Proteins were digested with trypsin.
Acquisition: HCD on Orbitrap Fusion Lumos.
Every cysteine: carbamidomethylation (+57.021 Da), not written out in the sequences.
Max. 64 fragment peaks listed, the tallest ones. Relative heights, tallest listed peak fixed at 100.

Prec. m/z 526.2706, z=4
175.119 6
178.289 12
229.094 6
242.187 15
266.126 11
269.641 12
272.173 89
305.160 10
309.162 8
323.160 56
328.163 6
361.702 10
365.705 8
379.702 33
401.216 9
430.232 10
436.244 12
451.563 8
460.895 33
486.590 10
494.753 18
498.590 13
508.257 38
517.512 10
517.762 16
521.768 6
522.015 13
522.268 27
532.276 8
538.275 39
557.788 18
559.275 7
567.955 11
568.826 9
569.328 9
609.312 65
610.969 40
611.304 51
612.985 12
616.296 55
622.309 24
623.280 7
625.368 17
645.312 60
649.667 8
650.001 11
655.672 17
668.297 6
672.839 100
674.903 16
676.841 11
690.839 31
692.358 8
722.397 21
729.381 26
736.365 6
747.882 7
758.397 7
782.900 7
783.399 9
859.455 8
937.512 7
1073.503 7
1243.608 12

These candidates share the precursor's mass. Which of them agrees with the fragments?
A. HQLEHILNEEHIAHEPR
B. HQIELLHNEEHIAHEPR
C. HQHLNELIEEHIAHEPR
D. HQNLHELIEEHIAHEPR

Answer: A
b and y ions matched in the spectrum: 37 for A, 30 for B, 26 for C and 26 for D.

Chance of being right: 0.99
Identified fragments: y11++ (672.839), y2 (272.173), y5 (609.312), b5 (645.312), b5++ (323.160), y10++ (616.296), b15+++ isotope (611.304), b15+++ (610.969), y4 (538.275), b4 (508.257), b11+++ (460.895), b6++ (379.702), b11++ (690.839), b13+++ (522.268), y12++ (729.381), b10++ (622.309), y6 (722.397), y8++ (494.753), b9++ (557.788), y16+++ (655.672), b12+++ (498.590), p-NH3++++ (522.015), y15+++ (612.985), y4++ (269.641), b7++ (436.244), b10 (1243.608), b14+++ (567.955), b2 (266.126), y6++ (361.702), y7++ (430.232), y12+++ (486.590), y5++ (305.160), b13++ isotope (783.399), y3 (401.216), y7 (859.455), y13+++ (532.276), y9++ (559.275), b13++ (782.900), b6 (758.397), p-H2O++++ (521.768), y1 (175.119)